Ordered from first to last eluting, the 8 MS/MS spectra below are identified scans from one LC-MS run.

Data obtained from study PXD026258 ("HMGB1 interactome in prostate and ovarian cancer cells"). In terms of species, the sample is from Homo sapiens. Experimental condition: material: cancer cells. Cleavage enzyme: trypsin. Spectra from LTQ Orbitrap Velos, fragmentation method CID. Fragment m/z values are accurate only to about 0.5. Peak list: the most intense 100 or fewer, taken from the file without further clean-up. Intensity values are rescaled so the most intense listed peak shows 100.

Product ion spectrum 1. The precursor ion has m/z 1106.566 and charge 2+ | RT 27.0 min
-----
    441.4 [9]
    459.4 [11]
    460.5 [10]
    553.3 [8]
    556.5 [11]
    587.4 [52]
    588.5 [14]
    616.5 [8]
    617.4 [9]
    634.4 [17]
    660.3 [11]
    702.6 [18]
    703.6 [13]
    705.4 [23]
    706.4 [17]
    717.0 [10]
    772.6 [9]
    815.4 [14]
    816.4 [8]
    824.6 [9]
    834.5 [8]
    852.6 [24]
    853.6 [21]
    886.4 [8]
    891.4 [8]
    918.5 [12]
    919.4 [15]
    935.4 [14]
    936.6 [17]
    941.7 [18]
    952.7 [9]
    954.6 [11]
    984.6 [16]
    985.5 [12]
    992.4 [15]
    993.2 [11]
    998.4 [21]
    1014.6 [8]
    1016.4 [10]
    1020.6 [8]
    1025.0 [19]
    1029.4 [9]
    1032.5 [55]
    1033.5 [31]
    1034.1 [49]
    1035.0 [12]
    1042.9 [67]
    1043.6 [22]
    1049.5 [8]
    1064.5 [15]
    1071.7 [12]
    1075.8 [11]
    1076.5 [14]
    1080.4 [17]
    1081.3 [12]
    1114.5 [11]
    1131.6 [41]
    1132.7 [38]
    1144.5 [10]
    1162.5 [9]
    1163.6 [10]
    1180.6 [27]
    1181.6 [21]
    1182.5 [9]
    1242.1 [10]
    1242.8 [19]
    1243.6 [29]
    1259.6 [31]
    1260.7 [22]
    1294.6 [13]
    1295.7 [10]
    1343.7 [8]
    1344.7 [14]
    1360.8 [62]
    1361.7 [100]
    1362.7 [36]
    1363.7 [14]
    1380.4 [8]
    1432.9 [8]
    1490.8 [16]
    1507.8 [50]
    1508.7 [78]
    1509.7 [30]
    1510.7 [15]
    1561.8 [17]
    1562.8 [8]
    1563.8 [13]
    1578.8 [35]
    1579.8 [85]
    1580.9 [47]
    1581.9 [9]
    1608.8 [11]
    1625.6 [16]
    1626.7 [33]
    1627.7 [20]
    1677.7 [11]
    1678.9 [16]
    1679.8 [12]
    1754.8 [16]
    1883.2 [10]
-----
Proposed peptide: KTCTTVAFTQVNSEDKGALAK
Reliability: fairly confident
Next best: nothing close
Protein: Large ribosomal subunit protein eL8 (RPL7A, P62424)
Position in protein: 197-217
Annotation:
m/z 459.4: y_5
m/z 587.4: y_6
m/z 588.5: y_6 iso1
m/z 617.4: b_6-NH3
m/z 634.4: b_6
m/z 702.6: y_7
m/z 705.4: b_7
m/z 834.5: b_8-H2O
m/z 852.6: b_8
m/z 918.5: y_9
m/z 935.4: b_9-H2O
m/z 1014.6: y_10-H2O
m/z 1032.5: y_10
m/z 1033.5: y_10 iso1
m/z 1042.9: y_20 2+
m/z 1064.5: b_10-NH3
m/z 1131.6: y_11
m/z 1163.6: b_11-NH3
m/z 1180.6: b_11
m/z 1181.6: b_11 iso1
m/z 1259.6: y_12
m/z 1260.7: y_12 iso1
m/z 1294.6: b_12
m/z 1295.7: b_12 iso1
m/z 1343.7: y_13-NH3
m/z 1360.8: y_13
m/z 1490.8: y_14-NH3
m/z 1507.8: y_14
m/z 1561.8: y_15-NH3
m/z 1562.8: y_15-NH3 iso1
m/z 1578.8: y_15
m/z 1608.8: b_15-NH3
m/z 1625.6: b_15

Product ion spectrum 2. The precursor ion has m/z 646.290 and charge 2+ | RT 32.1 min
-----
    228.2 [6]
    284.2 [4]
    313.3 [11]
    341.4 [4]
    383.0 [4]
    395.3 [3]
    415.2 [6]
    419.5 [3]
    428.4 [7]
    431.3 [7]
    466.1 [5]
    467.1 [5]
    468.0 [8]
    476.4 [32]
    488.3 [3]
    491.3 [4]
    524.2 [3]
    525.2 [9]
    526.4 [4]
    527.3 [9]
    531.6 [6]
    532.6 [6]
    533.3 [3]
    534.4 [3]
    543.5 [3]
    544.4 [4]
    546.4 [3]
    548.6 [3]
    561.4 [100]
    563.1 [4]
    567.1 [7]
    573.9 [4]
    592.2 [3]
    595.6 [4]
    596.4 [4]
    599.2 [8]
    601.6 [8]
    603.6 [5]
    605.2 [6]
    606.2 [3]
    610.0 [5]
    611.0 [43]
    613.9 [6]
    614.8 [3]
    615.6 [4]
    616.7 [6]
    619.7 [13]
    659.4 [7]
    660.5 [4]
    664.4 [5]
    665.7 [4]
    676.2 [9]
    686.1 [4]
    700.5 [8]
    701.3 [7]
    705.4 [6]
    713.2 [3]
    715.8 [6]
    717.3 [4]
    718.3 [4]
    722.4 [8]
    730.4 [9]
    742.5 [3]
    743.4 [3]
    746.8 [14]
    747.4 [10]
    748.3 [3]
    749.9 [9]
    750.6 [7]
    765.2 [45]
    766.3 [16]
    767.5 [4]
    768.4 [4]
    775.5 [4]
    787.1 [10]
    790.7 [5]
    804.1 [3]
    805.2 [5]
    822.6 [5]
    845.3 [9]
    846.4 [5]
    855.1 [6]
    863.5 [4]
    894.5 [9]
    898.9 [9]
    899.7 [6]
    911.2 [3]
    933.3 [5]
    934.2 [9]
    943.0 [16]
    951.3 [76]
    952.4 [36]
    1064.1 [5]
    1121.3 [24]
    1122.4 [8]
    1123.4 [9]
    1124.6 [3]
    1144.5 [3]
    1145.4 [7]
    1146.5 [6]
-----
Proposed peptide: AVGIWHCGSCMK
Reliability: fairly confident
Next best: nothing close
Protein: Large ribosomal subunit protein eL43 (RPL37A, P61513)
Position in protein: 51-62
Annotation:
m/z 228.2: b_3
m/z 313.3: a_4
m/z 468.0: y_4
m/z 476.4: y_8 2+
m/z 525.2: y_5
m/z 526.4: y_5 iso1
m/z 527.3: b_5
m/z 561.4: y_10 2+
m/z 611.0: y_11 2+
m/z 664.4: b_6
m/z 747.4: y_7-H2O
m/z 765.2: y_7
m/z 766.3: y_7 iso1
m/z 933.3: y_8-H2O
m/z 951.3: y_8
m/z 952.4: y_8 iso1
m/z 1121.3: y_10
m/z 1122.4: y_10 iso1
m/z 1145.4: b_11
m/z 1146.5: b_11 iso1

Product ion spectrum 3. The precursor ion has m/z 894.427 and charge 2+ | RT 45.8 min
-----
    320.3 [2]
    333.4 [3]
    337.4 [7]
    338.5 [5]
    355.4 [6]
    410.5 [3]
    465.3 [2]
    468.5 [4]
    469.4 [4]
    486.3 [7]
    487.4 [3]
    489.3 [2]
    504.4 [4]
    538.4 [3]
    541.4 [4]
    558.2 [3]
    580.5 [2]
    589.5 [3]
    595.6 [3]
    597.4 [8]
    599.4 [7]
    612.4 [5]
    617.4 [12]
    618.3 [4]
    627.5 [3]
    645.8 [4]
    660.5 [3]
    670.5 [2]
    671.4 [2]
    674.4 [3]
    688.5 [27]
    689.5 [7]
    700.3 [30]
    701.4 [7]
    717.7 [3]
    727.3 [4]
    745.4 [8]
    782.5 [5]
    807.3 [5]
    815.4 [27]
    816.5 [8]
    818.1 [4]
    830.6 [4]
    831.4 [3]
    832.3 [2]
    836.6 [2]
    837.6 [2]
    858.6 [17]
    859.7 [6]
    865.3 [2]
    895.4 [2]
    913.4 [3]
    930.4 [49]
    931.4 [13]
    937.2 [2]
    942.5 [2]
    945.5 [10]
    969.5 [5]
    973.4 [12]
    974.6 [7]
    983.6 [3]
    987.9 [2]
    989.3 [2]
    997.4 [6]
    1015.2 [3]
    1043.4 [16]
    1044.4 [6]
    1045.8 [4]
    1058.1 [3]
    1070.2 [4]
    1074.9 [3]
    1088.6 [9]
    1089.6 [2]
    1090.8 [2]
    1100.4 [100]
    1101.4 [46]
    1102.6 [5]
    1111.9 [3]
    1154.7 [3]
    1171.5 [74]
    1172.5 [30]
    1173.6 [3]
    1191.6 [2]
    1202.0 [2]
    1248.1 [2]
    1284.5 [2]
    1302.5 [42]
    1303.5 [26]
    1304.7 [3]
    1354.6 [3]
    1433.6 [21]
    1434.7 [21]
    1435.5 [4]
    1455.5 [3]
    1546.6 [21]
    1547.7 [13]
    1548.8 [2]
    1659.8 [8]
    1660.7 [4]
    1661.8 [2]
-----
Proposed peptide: KLLMMAGIDDCYTSAR
Reliability: fairly confident
Next best: nothing close
Protein: Small ribosomal subunit protein uS5 (RPS2, P15880)
Position in protein: 212-227
Annotation:
m/z 337.4: b_3-H2O
m/z 355.4: b_3
m/z 486.3: b_4
m/z 487.4: b_4 iso1
m/z 589.5: a_5
m/z 597.4: y_5
m/z 599.4: b_5-H2O
m/z 617.4: b_5
m/z 618.3: b_5 iso1
m/z 660.5: a_6
m/z 670.5: b_6-H2O
m/z 671.4: b_6-NH3
m/z 688.5: b_6
m/z 689.5: b_6 iso1
m/z 700.3: y_6
m/z 701.4: y_6 iso1
m/z 727.3: b_7-H2O
m/z 745.4: b_7
m/z 815.4: y_7
m/z 816.5: y_7 iso1
m/z 858.6: b_8
m/z 859.7: b_8 iso1
m/z 930.4: y_8
m/z 931.4: y_8 iso1
m/z 945.5: a_9
m/z 973.4: b_9
m/z 974.6: b_9 iso1
m/z 1043.4: y_9
m/z 1044.4: y_9 iso1
m/z 1088.6: b_10
m/z 1089.6: b_10 iso1
m/z 1100.4: y_10
m/z 1101.4: y_10 iso1
m/z 1171.5: y_11
m/z 1172.5: y_11 iso1
m/z 1191.6: b_11
m/z 1284.5: y_12-H2O
m/z 1302.5: y_12
m/z 1303.5: y_12 iso1
m/z 1354.6: b_12
m/z 1433.6: y_13
m/z 1434.7: y_13 iso1
m/z 1546.6: y_14
m/z 1547.7: y_14 iso1
m/z 1659.8: y_15
m/z 1660.7: y_15 iso1

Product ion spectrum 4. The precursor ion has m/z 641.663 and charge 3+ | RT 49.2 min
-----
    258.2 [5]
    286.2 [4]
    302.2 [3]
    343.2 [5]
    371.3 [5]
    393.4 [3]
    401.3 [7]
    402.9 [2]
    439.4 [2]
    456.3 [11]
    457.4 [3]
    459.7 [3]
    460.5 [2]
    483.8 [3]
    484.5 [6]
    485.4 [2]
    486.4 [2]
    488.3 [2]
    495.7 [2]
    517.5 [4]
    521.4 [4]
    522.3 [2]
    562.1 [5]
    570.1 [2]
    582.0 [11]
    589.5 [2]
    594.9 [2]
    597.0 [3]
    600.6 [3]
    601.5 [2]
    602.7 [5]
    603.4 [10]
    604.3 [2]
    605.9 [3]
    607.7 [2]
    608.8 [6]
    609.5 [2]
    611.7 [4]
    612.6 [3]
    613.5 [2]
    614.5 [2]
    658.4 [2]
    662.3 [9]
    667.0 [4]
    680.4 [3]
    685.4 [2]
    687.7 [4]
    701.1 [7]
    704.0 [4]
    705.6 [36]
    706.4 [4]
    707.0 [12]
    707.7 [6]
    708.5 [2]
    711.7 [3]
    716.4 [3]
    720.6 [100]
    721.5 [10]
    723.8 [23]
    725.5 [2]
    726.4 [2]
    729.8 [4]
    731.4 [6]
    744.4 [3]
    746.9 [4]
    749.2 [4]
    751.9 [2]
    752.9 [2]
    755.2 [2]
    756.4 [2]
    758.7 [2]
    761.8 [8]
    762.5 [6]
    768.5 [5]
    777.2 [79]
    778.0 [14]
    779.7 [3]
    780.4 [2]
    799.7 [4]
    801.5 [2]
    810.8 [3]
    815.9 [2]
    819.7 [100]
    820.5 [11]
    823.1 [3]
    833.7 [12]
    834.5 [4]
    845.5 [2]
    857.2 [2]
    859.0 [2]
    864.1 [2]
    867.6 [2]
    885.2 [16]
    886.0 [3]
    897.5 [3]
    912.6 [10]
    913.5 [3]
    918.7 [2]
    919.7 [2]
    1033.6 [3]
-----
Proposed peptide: GPCIIYNEDNGIIKAFR
Reliability: fairly confident
Next best: nothing close
Protein: Large ribosomal subunit protein uL4 (RPL4, P36578)
Position in protein: 206-222
Annotation:
m/z 258.2: b_3
m/z 371.3: b_4
m/z 456.3: a_5
m/z 521.4: y_4
m/z 582.0: y_10 2+
m/z 720.6: y_12 2+
m/z 777.2: y_13 2+
m/z 833.7: y_14 2+
m/z 885.2: y_15 2+
m/z 1033.6: y_9

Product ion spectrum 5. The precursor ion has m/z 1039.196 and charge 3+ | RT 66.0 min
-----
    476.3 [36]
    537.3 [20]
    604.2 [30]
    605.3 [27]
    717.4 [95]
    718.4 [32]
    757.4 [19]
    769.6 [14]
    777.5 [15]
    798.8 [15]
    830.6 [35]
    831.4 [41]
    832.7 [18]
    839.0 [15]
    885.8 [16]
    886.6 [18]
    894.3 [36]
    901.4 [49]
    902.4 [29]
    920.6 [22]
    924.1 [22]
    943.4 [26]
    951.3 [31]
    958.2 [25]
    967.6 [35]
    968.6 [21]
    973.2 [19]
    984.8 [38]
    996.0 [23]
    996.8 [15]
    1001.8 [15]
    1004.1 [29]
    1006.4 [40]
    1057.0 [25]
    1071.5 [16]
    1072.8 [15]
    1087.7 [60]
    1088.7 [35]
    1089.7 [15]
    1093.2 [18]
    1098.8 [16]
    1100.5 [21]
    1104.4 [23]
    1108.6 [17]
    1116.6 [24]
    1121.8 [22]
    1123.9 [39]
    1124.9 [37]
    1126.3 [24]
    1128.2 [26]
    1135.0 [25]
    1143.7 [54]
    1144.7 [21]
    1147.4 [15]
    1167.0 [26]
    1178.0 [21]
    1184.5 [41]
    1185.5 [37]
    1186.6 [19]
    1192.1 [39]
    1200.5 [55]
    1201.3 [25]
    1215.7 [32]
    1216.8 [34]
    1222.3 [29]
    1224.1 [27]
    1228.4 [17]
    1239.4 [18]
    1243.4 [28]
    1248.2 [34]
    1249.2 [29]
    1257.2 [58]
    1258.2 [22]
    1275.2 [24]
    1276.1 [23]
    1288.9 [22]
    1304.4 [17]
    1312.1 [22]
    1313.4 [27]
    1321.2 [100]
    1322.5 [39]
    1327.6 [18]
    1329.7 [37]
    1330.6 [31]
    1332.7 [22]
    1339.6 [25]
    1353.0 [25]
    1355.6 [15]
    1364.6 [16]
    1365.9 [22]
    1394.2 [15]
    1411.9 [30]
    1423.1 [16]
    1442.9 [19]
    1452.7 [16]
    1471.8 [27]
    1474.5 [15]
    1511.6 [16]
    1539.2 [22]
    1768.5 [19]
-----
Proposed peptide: IVTKLQMEAGLCEEQLNQADALLQSDVR
Reliability: fairly confident
Next best: nothing close
Protein: Plectin (PLEC, Q15149)
Position in protein: 534-561
Annotation:
m/z 476.3: y_4
m/z 604.2: y_5
m/z 717.4: y_6
m/z 718.4: y_6 iso1
m/z 830.6: y_7
m/z 894.3: b_16 2+
m/z 901.4: y_8
m/z 902.4: y_8 iso1
m/z 943.4: b_8
m/z 951.3: b_17 2+
m/z 1001.8: y_27 3+
m/z 1071.5: b_10
m/z 1087.7: y_10
m/z 1088.7: y_10 iso1
m/z 1143.7: b_21 2+
m/z 1184.5: b_11
m/z 1185.5: b_11 iso1
m/z 1200.5: b_22 2+
m/z 1215.7: y_11
m/z 1329.7: y_12
m/z 1330.6: y_12 iso1
m/z 1364.6: b_25 2+
m/z 1442.9: y_13
m/z 1452.7: y_26 2+

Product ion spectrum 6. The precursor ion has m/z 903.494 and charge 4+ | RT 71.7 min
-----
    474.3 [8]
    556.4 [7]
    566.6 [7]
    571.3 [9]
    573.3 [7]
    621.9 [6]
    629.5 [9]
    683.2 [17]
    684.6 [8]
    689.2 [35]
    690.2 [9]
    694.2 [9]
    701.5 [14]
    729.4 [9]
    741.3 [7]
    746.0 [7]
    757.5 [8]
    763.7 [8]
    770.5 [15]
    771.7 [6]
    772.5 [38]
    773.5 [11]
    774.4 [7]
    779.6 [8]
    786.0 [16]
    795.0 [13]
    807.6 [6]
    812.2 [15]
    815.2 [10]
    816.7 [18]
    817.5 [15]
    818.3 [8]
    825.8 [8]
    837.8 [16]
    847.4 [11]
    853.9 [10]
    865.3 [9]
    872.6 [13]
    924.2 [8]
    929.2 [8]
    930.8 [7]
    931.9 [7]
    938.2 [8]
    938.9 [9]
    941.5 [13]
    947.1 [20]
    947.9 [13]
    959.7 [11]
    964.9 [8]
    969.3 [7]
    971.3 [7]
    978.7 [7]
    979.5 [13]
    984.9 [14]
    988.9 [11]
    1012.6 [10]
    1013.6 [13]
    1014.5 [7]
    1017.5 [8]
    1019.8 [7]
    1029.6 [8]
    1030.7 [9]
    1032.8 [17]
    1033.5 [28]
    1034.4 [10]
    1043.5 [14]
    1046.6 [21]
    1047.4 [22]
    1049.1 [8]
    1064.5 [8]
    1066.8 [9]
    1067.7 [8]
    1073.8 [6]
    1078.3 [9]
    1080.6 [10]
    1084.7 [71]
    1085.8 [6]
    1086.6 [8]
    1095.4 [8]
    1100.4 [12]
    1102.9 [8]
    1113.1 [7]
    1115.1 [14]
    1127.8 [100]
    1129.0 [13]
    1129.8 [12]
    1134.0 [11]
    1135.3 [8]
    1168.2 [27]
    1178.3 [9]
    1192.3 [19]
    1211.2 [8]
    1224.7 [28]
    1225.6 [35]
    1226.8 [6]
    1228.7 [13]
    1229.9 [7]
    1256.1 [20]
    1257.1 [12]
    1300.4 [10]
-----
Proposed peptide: LRATEKFQLAVEALEQEKQGLQSQIAQVLEGR
Reliability: confident
Next best: nothing close
Modifications: none
Explained intensity: 21%
Protein: Nestin (NES, P48681)
Position in protein: 254-285
Annotation:
m/z 474.3: y_4
m/z 556.4: y_5-NH3
m/z 571.3: b_5
m/z 573.3: y_5
m/z 629.5: b_11 2+
m/z 701.5: y_6
m/z 729.4: b_13 2+
m/z 772.5: y_7
m/z 773.5: y_7 iso1
m/z 1013.6: y_9
m/z 1014.5: y_9 iso1
m/z 1084.7: b_29 3+
m/z 1100.4: y_10
m/z 1113.1: y_20 2+
m/z 1192.3: b_21 2+
m/z 1228.7: y_11
m/z 1229.9: y_11 iso1
m/z 1256.1: b_22 2+

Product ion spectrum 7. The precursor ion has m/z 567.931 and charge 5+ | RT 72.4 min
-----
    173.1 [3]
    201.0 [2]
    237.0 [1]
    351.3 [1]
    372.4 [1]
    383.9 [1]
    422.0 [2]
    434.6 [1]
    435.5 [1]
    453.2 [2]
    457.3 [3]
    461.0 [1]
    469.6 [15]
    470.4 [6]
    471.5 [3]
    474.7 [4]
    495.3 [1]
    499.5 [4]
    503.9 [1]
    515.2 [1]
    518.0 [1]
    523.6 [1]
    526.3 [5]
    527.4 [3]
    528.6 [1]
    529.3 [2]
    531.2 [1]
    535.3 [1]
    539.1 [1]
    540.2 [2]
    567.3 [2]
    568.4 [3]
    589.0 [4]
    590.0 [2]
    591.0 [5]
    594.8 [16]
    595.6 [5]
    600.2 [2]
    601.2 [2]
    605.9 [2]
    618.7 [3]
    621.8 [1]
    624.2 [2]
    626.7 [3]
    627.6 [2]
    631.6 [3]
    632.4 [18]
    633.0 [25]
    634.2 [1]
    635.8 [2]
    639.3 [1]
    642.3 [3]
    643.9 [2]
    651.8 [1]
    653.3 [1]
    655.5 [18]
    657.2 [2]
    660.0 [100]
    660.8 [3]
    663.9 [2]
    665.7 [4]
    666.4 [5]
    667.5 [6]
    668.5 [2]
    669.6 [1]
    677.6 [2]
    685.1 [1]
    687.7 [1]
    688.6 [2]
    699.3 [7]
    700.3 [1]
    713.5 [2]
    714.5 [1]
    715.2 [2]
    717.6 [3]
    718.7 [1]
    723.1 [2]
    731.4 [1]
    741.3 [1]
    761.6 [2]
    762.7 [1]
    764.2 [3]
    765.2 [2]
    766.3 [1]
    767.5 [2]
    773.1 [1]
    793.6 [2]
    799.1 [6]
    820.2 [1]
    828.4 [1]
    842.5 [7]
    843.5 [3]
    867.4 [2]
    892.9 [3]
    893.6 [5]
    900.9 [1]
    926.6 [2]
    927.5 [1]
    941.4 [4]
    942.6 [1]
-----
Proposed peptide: SILKLDGDVLMKDVQEIATVVVPKPK
Reliability: confident
Next best: nothing close
Modifications: none
Explained intensity: 19%
Protein: Protein LLP homolog (LLPH, Q9BRT6)
Position in protein: 31-56
Annotation:
m/z 173.1: a_2
m/z 201.0: b_2
m/z 469.6: y_9 2+ or y_4
m/z 594.8: y_16 3+
m/z 632.4: y_17 3+
m/z 667.5: y_6
m/z 668.5: y_6 iso1
m/z 842.5: b_8
m/z 843.5: b_8 iso1
m/z 941.4: b_9
m/z 942.6: b_9 iso1

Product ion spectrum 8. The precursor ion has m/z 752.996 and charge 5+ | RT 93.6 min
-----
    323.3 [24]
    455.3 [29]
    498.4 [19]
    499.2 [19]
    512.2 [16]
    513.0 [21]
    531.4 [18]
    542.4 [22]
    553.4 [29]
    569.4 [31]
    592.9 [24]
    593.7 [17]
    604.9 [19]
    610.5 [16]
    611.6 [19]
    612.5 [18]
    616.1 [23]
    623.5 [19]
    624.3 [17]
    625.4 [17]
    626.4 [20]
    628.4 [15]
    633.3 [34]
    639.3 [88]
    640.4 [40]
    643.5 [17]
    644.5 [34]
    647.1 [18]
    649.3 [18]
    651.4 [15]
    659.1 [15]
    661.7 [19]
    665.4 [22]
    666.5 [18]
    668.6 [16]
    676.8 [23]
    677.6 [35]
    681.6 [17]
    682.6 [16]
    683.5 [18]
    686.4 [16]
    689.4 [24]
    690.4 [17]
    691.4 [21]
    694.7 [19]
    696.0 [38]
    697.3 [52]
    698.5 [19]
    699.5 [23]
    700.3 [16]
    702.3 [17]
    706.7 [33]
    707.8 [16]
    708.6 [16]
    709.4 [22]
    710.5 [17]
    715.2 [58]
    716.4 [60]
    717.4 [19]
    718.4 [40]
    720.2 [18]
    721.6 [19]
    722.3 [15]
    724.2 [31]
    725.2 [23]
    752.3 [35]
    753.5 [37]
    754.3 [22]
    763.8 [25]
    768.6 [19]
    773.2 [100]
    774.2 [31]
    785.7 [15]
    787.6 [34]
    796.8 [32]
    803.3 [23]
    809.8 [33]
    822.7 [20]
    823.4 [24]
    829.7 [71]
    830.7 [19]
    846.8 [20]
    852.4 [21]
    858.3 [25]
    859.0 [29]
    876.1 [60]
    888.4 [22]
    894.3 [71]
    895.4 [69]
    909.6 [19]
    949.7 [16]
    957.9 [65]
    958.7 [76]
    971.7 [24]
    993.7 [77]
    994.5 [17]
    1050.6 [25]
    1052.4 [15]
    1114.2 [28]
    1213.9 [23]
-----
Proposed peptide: LAPEEVPLSAEAQAQQLAQELAWCVEQLELGLKR
Reliability: fairly confident
Next best: nothing close
Protein: UPF0488 protein C8orf33 (C8orf33, Q9H7E9)
Position in protein: 94-127
Annotation:
m/z 455.3: y_4-H2O
m/z 639.3: b_6
m/z 640.4: b_6 iso1
m/z 644.5: y_11 2+
m/z 773.2: y_13 2+
m/z 809.8: y_21 3+
m/z 829.7: y_14 2+
m/z 876.1: y_23 3+
m/z 888.4: b_17 2+
m/z 894.3: y_15 2+
m/z 993.7: y_17 2+
m/z 1114.2: y_19 2+
m/z 1213.9: y_21 2+